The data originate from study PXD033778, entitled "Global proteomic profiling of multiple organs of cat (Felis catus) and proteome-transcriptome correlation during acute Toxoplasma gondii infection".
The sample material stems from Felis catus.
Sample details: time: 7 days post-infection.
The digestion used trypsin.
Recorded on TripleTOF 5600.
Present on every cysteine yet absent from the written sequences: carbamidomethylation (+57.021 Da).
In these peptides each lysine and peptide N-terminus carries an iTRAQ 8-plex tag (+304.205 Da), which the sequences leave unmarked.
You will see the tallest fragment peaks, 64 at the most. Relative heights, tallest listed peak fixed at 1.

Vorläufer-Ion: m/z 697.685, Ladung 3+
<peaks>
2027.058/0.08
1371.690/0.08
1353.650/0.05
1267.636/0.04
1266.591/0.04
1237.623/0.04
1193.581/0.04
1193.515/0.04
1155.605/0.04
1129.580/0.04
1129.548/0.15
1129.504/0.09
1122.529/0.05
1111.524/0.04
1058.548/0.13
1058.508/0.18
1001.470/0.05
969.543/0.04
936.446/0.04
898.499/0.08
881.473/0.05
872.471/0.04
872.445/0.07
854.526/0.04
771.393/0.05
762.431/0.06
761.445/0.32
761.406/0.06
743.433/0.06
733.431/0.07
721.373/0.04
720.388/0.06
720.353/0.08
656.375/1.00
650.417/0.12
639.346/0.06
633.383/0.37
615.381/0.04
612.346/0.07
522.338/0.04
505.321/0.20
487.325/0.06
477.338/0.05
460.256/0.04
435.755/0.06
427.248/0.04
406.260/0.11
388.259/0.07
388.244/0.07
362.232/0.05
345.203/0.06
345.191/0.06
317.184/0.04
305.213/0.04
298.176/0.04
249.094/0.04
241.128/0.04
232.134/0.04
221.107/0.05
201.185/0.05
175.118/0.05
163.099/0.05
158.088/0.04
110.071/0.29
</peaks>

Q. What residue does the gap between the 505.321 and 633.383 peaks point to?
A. The difference is 128.062, which corresponds to glutamine (Q), residue mass 128.059.

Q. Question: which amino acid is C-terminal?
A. R = arginine.

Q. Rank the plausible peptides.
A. TVQQHAGETDPVTTM[Oxidation]R
Confidence in the match: 0.99

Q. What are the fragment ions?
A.
y1: 175.118
y8: 936.446
b1: 406.260
b2: 505.321
b3: 633.383
b4: 761.445
b5: 898.499
b6: 969.543
b8: 1155.605
b10: 1371.690
y6-CH4SO: 656.375
y8-CH4SO: 872.445
y10-CH4SO: 1058.508
y11-CH4SO: 1129.548
b2-H2O: 487.325
b3-H2O: 615.381
b4-H2O: 743.433
b5-NH3: 881.473
b10-H2O: 1353.650
a2: 477.338
internal-PVT: 298.176
H immonium: 110.071
cleaved tag: 305.213